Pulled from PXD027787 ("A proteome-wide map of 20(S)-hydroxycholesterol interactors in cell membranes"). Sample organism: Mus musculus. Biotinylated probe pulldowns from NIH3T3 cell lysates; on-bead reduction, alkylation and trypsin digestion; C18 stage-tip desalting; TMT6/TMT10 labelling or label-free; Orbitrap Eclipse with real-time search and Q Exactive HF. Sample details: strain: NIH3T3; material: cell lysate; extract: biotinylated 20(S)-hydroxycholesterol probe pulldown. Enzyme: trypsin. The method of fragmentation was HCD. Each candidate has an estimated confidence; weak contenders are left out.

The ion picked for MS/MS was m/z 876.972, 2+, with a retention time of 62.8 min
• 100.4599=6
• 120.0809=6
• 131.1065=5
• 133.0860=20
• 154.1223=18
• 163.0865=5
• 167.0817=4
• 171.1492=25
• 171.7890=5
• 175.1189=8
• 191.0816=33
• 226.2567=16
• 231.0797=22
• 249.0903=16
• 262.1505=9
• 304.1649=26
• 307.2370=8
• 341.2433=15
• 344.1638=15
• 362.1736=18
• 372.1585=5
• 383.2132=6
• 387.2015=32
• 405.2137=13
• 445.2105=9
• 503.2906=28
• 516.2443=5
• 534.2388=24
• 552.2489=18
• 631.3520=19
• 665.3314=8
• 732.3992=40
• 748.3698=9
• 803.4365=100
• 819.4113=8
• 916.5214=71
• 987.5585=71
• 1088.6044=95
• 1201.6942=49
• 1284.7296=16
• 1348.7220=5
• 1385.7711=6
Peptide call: [+43.0058]-FLTM[+15.9949]LTAIATQGAISR (fairly high)
Chemical formula: C76H129N21O24S; Theoretical neutral mass: 1751.9240 Da; Share of listed intensity explained: 84%; Backbone bonds with an ion: 13 of 15; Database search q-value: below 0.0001; Source protein: Neuropilin-2 (Nrp2, O35375); Residues the ladder does not order: G12-I14
Peak identities:
175.1189: y1+
262.1505: y2+
503.2906: y5+
631.3520: y6+
732.3992: y7+
803.4365: y8+
916.5214: y9+
987.5585: y10+
1088.6044: y11+
1201.6942: y12+
1348.7220: y13+
191.0816: b1+
304.1649: b2+
405.2137: b3+
552.2489: b4+
665.3314: b5+
1284.7296: y13-CH4SO+
1385.7711: y14-CH4SO+
387.2015: b3-H2O+
534.2388: b4-H2O+
748.3698: b6-H2O+
819.4113: b7-H2O+
163.0865: a1+
231.0797: internal-TM[+15.9949]-H2O
249.0903: internal-TM[+15.9949]
344.1638: internal-LTM[+15.9949]-H2O
362.1736: internal-LTM[+15.9949]
120.0809: immonium F